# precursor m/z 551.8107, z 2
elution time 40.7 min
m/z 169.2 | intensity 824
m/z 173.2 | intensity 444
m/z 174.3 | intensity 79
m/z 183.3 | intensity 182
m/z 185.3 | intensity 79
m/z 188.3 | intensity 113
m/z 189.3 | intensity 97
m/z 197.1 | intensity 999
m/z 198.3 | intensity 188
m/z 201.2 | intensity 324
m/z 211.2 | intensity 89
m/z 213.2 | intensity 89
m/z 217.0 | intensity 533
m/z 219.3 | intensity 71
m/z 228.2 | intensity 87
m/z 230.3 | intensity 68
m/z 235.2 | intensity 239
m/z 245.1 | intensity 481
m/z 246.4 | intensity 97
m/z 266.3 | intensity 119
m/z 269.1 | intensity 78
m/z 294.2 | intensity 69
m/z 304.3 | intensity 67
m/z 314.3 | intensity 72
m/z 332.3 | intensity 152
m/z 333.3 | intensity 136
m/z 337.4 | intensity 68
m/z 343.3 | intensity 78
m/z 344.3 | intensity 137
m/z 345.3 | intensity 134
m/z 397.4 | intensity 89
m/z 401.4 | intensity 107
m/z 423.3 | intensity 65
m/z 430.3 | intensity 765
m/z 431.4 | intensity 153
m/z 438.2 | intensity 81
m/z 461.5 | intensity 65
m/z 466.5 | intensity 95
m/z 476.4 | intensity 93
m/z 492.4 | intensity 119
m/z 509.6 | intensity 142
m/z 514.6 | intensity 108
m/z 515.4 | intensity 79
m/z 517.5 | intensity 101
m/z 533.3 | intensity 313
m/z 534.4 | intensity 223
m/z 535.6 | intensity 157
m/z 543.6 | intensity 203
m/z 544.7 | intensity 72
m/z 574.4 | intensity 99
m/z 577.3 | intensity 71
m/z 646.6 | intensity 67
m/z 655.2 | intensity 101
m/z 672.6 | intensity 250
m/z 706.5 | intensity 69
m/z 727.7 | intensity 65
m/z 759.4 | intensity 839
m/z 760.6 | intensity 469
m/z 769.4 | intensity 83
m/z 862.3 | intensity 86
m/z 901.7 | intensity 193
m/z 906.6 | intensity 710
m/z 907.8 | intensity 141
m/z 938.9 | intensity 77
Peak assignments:
a2+ 169.2
b2+ 197.1
y2-H2O+ 228.2
y2+ 246.4
b3+ 344.3
y4+ 430.3
y6+ 672.6
y7+ 759.4
y7+ isotope 760.6
y8+ 906.6
Proposed peptide: VPFSELPSVK - secure, 99%
Elemental formula: C52H83N11O15; Calculated mass: 1101.6070 Da; Intensity explained: 41%; Bonds covered: 5 of 9; Organism: Mus musculus; Precursor neutral mass: 1101.607 Da

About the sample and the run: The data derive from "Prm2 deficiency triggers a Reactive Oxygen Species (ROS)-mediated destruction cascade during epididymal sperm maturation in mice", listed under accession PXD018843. The sample was sourced from Mus musculus. Enzyme used for proteolysis: trypsin. How were the spectra acquired? On LTQ Orbitrap Elite, using CID. Fragment masses are of low resolution, good to about 0.5 m/z.